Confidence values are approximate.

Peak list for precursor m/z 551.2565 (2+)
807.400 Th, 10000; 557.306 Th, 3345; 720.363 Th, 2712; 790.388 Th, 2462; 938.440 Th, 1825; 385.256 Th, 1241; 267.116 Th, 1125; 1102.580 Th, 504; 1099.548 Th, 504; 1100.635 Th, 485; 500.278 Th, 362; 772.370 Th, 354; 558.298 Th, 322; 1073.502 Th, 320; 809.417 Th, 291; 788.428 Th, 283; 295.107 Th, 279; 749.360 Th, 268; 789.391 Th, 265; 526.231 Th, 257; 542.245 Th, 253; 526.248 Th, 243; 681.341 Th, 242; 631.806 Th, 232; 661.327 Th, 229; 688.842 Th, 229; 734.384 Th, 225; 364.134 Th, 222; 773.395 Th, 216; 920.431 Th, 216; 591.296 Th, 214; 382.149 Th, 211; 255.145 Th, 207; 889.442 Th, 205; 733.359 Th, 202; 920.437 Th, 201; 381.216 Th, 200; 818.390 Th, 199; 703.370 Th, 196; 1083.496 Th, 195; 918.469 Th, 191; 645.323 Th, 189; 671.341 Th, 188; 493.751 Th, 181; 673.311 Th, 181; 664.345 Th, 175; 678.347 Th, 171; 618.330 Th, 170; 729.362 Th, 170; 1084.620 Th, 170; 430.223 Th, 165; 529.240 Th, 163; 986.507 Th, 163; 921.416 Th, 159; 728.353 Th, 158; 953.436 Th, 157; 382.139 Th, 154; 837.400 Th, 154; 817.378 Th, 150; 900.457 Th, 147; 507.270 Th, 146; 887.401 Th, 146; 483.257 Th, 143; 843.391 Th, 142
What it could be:
1) YMSYGDIPR, probability 99%
Chemical formula: C49H72N12O15S; Monoisotopic mass: 1100.4961 Da; Cleavages seen: 6 of 8
Peak labels: 255.145 -> y2-NH3, 267.116 -> a2, 295.107 -> b2, 364.134 -> b3-H2O, 382.139 -> b3, 385.256 -> y3, 483.257 -> y4-NH3, 500.278 -> y4, 542.245 -> p-H2O++, 557.306 -> y5, 720.363 -> y6, 789.391 -> y7-H2O, 790.388 -> y7-NH3, 807.400 -> y7, 920.431 -> y8-H2O, 921.416 -> y8-NH3, 938.440 -> y8

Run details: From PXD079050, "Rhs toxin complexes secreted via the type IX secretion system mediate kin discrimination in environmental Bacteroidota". The sample was obtained from Chryseobacterium nematophagum. Conditions of this sample: material: culture supernatant (secreted proteins); time: overnight culture; extract: TCA precipitation. The enzyme used for digestion was trypsin. Instrument used: timsTOF HT.